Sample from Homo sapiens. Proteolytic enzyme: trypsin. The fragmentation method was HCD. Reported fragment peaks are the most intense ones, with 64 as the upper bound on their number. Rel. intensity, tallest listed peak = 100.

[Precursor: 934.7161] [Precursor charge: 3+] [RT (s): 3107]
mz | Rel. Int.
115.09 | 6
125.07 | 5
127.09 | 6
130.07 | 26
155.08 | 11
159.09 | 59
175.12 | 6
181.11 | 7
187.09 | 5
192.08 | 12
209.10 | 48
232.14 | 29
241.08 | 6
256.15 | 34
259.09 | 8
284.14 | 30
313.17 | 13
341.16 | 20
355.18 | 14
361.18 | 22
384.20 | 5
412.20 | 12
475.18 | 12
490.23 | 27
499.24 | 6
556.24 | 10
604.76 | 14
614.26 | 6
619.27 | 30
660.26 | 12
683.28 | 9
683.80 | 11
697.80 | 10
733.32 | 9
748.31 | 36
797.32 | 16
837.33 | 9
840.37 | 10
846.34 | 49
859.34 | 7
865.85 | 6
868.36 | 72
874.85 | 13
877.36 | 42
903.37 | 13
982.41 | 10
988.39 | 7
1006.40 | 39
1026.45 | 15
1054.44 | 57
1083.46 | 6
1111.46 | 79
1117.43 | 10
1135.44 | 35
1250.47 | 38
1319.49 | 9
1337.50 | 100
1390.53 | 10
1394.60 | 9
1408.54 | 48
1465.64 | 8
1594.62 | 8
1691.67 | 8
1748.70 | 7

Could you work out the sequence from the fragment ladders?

The precursor ion at m/z 934.7161 carries charge 3+, so its neutral mass is 2801.126 Da.

Reading from the C-terminal end, the y series starts at water plus a proton (19.018):
y1 175.12: +156.10 = R
y2 232.14: +57.02 = G
y3 361.18: +129.04 = E
y4 490.23: +129.05 = E
y5 619.27: +129.04 = E
y6 748.31: +129.04 = E
y7 877.36: +129.05 = E
y8 1006.40: +129.04 = E
y9 1135.44: +129.04 = E
y10 1250.47: +115.03 = D
y11 1337.50: +87.03 = S
y12 1408.54: +71.04 = A
y13 1594.62: +186.08 = W
y14 1691.67: +97.05 = P
y15 1748.70: +57.03 = G
Step from the last y ion to MH+: 1053.43 = a gap of unknown composition

b ladder (N-terminus first), start = proton (1.007):
b2 209.10: +208.09 = tentatively A + H, order unknown
b(n) 683.28: +474.18 = a gap of unknown composition
b(n) 797.32: +114.04 = a mass that would fit N, or G + G
b(n) 868.36: +71.04 = A
b(n) 1054.44: +186.08 = W
b(n) 1111.46: +57.02 = G
b(n) 1394.60: +283.14 = tentatively P + W, order unknown
b(n) 1465.64: +71.04 = A

What the steps support is [208.09][474.18][114.04]AWGPWASDEEEEEEEGR; they leave the rest open.

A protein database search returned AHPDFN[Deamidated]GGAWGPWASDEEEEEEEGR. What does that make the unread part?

- AH: calculated 208.096, observed 208.09
- PDFN[Deamidated]: calculated 474.175, observed 474.18
- GG: calculated 114.043, observed 114.04
Whole peptide: calculated 2801.111 Da, measured 2801.126.

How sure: high, 99%
Annotation: 127.09 -> int GP-CO; 155.08 -> int GP; 159.09 -> immonium W; 175.12 -> y1; 181.11 -> a2; 209.10 -> b2; 232.14 -> y2; 241.08 -> int EE-H2O; 256.15 -> int PW-CO; 259.09 -> int EE; 284.14 -> int PW; 341.16 -> int WGP; 355.18 -> int PWA; 361.18 -> y3; 412.20 -> int AWGP; 475.18 -> int PDFN[Deamidated]; 490.23 -> y4; 556.24 -> b11 2+; 604.76 -> b12 2+; 619.27 -> y5; 683.28 -> b6; 697.80 -> b13 2+; 733.32 -> b14 2+; 748.31 -> y6; 797.32 -> b8; 837.33 -> y14-H2O 2+; 840.37 -> a9; 846.34 -> y14 2+; 859.34 -> y7-H2O; 865.85 -> y15-H2O 2+; 868.36 -> b9; 874.85 -> y15 2+; 877.36 -> y7; 988.39 -> y8-H2O; 1006.40 -> y8; 1026.45 -> a10; 1054.44 -> b10; 1083.46 -> a11; 1111.46 -> b11; 1117.43 -> y9-H2O; 1135.44 -> y9; 1250.47 -> y10; 1319.49 -> y11-H2O; 1337.50 -> y11; 1390.53 -> y12-H2O; 1394.60 -> b13; 1408.54 -> y12; 1465.64 -> b14; 1594.62 -> y13; 1691.67 -> y14; 1748.70 -> y15